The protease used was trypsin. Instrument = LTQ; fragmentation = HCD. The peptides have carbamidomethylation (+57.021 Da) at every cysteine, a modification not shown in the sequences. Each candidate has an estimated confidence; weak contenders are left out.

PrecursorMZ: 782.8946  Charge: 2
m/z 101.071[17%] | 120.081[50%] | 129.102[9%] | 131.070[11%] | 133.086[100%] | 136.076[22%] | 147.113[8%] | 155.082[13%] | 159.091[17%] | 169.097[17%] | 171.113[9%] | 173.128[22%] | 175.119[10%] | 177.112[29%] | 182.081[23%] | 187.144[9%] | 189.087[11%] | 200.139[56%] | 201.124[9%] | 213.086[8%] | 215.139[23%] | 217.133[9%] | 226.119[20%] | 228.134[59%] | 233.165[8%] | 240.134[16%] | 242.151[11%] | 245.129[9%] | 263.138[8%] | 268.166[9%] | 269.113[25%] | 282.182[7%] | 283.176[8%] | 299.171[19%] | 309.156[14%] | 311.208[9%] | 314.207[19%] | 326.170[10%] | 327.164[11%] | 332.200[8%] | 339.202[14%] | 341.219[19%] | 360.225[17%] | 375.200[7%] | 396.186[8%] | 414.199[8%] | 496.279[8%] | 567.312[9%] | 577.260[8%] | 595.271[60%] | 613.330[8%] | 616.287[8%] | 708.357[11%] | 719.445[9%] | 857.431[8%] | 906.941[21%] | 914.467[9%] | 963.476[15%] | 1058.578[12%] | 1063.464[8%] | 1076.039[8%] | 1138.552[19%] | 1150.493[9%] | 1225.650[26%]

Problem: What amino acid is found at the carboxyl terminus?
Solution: Tyrosine, i.e. Y.

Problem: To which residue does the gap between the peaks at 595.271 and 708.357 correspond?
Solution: Observed 113.086, residue mass 113.084, matched to leucine or isoleucine (L/I).

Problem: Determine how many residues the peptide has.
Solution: The peptide has 14 residues.

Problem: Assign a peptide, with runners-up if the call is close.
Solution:
1) VAQWMLQIPGATSY, secure, 99%

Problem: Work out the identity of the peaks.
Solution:
ion	m/z
y6	595.271
y2	269.113
y1	182.081
Imm-Y	136.076
b3	299.171
Imm-Q	101.071
Imm-W	159.091
y7	708.357
b2	171.113
y6-H2O	577.260
b5	616.287
b7	857.431

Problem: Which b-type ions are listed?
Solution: b2, b3, b5 and b7.

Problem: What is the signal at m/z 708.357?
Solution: At m/z 708.357: y7, corresponding to the last 7 residues (IPGATSY), charge 1+.